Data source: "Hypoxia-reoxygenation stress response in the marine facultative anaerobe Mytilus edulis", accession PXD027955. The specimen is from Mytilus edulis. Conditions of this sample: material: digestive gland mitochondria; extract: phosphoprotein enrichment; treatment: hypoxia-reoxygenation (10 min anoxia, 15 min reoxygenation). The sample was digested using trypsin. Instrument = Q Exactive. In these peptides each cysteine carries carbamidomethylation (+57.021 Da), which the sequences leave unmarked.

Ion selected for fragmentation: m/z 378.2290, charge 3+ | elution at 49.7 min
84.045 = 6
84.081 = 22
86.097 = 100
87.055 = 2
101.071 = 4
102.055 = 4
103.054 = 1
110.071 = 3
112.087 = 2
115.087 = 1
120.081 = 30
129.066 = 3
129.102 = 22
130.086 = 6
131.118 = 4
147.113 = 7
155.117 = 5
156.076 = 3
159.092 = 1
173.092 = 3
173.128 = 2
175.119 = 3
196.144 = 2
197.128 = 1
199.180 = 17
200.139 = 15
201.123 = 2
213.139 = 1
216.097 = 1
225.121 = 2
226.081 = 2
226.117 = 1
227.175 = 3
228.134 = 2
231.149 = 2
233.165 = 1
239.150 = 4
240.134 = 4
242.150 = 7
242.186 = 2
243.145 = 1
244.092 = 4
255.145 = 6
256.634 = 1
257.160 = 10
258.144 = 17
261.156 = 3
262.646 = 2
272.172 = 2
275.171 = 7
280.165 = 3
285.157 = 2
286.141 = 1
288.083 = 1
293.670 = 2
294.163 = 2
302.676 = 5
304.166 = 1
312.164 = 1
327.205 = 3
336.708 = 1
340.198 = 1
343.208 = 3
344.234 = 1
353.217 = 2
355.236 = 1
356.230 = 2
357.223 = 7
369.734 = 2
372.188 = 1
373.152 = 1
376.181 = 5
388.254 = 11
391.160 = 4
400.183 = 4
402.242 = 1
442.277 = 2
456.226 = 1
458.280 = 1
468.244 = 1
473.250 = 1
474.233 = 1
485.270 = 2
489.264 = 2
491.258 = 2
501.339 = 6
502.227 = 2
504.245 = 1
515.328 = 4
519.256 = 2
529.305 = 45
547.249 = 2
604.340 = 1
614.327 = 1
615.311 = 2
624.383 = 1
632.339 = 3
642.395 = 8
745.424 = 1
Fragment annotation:
147.11 → y1
275.17 → y2
388.25 → y3
501.34 → y4
242.19 → b2
356.23 → b3
485.27 → b4
632.34 → b5
745.42 → b6
129.10 → y1-H2O
130.09 → y1-NH3
257.16 → y2-H2O
258.14 → y2-NH3
468.24 → b4-NH3
614.33 → b5-H2O
615.31 → b5-NH3
604.34 → a5
355.24 → internal LIQ
372.19 → internal KNE
373.15 → internal NEF-H2O
391.16 → internal NEF
504.25 → internal NEFL
519.26 → internal KNEF
84.05 → Imm-E-H2O
84.08 → Imm-K-NH3
86.10 → Imm-L/I
87.06 → Imm-N
101.07 → Imm-Q
102.06 → Imm-E
120.08 → Imm-F
ID: LKNEFLIQK (prob. 0.99)
Modified residues: none; Calculated mass: 1131.6652 Da; Error: -0.0 ppm; Matched intensity: 54%; Bond coverage: 7 of 8; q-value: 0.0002; Protein: MICOS complex subunit MIC60 (MEDL_49631, A0A8S3TUH2); Protein positions: 411-419; Protein's organism: Mytilus edulis; Neutral mass: 1131.665 Da; Order not fixed by the main ion series: L1-K2